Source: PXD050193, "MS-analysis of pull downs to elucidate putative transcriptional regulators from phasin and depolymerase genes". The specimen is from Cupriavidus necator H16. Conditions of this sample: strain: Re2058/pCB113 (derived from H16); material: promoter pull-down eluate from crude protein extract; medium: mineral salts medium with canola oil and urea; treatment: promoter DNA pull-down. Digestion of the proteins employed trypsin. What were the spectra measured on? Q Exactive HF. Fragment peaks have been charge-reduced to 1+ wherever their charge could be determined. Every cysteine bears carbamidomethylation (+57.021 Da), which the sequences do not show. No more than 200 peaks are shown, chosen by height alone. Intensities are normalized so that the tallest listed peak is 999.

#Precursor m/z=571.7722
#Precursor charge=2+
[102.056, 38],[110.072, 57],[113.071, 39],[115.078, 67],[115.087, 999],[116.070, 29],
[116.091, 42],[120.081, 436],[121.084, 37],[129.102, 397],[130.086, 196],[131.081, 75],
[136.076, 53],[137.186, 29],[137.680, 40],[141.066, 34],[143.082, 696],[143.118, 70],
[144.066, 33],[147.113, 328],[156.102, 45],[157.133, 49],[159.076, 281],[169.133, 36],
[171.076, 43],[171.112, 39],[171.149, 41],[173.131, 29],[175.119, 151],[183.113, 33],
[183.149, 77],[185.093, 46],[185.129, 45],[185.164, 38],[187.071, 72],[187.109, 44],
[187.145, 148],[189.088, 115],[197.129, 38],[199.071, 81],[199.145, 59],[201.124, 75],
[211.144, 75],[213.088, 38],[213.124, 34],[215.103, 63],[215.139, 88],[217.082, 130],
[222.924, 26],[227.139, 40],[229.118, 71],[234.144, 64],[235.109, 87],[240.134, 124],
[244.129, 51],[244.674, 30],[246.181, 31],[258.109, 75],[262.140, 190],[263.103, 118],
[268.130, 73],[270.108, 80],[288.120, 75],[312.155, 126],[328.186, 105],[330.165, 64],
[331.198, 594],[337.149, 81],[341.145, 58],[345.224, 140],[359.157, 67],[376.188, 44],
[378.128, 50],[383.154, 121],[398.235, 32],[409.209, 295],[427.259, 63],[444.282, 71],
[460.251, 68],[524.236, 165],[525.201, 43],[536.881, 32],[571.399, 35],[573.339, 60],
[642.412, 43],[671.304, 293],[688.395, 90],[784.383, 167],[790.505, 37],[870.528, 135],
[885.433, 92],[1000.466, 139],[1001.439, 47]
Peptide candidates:
1. AADTLFDFDK, high
Error: +0.6 ppm
Share of listed intensity explained: 62%
Bond coverage: 8 of 9
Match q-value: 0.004
Source protein: OmpA family protein (H16_A0788, Q0KDI6)
Protein positions: 97-106
Protein's organism: Cupriavidus necator
Precursor neutral mass: 1141.530 Da
Termini: one end was not made by the enzyme
Assigned peaks: {"115.09": "a2+", "143.08": "b2+", "120.08": "immonium F", "129.10": "y1-H2O+", "147.11": "y1+", "409.21": "y3+", "671.30": "y5+", "159.08": "int(AD-CO)", "130.09": "y1-NH3+", "262.14": "y2+", "784.38": "y6+", "524.24": "y4+", "187.15": "int(TL-CO)", "1000.47": "y8+", "217.08": "int(DT)", "312.16": "int(DTL-H2O)", "263.10": "int(FD)", "189.09": "int(DT-CO)", "885.43": "y7+", "215.14": "int(TL)", "235.11": "int(FD-CO)", "199.07": "int(DT-H2O)", "270.11": "int(ADT-H2O)", "288.12": "int(ADT)", "258.11": "b3+", "187.07": "int(AD)", "359.16": "b4+", "330.17": "int(DTL)", "341.15": "b4-H2O+", "244.13": "y2-H2O+", "378.13": "int(DFD)", "376.19": "int(LFD)", "525.20": "int(FDFD)", "116.09": "a2+ iso1", "197.13": "int(TL-H2O)", "121.08": "immonium F iso1"}